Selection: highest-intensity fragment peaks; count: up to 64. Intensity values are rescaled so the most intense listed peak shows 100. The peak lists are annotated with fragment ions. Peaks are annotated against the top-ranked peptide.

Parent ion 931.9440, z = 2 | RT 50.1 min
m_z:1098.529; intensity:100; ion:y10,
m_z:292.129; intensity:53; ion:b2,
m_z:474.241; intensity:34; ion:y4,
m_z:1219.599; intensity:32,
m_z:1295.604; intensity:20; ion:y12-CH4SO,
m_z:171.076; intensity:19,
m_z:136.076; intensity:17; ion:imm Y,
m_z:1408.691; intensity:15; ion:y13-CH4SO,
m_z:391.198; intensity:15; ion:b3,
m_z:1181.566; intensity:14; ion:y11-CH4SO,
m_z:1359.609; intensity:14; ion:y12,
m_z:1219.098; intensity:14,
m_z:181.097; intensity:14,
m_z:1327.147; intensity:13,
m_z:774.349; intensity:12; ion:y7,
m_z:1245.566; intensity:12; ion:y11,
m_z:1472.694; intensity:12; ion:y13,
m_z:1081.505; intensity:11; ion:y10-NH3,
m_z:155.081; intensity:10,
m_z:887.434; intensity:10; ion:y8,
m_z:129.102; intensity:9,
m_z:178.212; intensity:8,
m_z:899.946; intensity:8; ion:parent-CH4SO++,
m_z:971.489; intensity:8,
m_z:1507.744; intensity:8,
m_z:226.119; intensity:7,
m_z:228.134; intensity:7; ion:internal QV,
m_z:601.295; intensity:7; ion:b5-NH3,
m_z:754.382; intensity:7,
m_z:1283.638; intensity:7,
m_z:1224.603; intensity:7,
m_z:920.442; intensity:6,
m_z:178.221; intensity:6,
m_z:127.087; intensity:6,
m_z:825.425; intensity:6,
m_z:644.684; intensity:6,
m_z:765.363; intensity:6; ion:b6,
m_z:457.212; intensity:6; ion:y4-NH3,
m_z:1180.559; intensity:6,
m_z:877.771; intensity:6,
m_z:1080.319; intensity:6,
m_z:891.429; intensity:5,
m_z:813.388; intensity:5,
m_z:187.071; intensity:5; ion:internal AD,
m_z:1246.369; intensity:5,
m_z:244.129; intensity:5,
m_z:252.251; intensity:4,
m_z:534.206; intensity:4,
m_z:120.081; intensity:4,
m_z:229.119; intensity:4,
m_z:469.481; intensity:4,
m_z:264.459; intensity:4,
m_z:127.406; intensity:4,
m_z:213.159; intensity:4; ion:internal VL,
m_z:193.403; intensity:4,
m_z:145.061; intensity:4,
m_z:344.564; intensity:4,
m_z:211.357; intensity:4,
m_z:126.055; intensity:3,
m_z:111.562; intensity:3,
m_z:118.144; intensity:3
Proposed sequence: YQVLNM[+15.9949]PNLNADQRNG
Confidence in the match: 99%
Other contenders: none in contention
Modified residues: oxidation on M6 | Calculated mass: 1861.8741 Da | Source protein: Immunoglobulin G-binding protein A (spa, P38507) | Residues: 48-63 | Order not fixed by the main ion series: Y1-Q2, P7-N8, N10-D12, Q13-G16

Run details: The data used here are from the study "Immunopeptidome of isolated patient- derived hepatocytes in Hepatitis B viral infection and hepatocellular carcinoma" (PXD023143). The sample was prepared from Homo sapiens. Sample details: extract: HLA-I bound peptides (immunoprecipitation). Enzyme field: none; sample not digested. MS2 spectra: HCD, acquired on Orbitrap Fusion Lumos.